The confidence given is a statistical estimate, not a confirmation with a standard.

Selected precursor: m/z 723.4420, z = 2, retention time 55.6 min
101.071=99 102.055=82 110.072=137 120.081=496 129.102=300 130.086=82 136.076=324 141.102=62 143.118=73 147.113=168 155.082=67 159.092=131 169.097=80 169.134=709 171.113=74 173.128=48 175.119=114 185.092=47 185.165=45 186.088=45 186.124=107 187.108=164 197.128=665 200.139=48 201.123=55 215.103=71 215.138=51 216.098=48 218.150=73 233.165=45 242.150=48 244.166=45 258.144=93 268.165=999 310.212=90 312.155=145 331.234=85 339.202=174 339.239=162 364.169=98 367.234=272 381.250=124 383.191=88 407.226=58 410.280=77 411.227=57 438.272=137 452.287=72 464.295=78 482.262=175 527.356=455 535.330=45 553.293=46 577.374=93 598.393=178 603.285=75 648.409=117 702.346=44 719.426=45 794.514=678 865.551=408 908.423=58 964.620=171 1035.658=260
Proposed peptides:
* DVPVAVAPVAPVLAK (confidence 99%)
Formula: C68H116N16O18
Share of listed intensity explained: 54%
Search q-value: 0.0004
Neutral mass: 1444.869 Da
Fragment ions: int(PVA) 268.165, y8+ 794.514, y5+ 527.356, y9+ 865.551, y1-H2O+ 129.102, int(VPVA) 367.234, y11+ 1035.658, y6+ 598.393, b5+ 482.262, int(AVAP) 339.202, y10+ 964.620, y1+ 147.113, a2+ 187.108, b3+ 312.155, int(PVAVA) 438.272, int(APVL) 381.250, int(PVAPVL) 577.374, int(PVL) 310.212, y3+ 331.234, y1-NH3+ 130.086, y2+ 218.150, b2+ 215.103, b4+ 411.227, y2-NH3+ 201.123, y2-H2O+ 200.139, int(AVA) 242.150

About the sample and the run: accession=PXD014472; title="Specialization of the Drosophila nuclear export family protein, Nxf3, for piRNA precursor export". Species sampled: Drosophila melanogaster. Experimental condition: strain: w1118; material: ovary; genotype: wild type (control); time: 3-5 days old; treatment: Nxf3 immunoprecipitation; extract: anti-Nxf3 immunoprecipitate, on-bead trypsin digest. Enzyme: trypsin. Fragmentation was carried out by HCD, with Q Exactive HF as the instrument.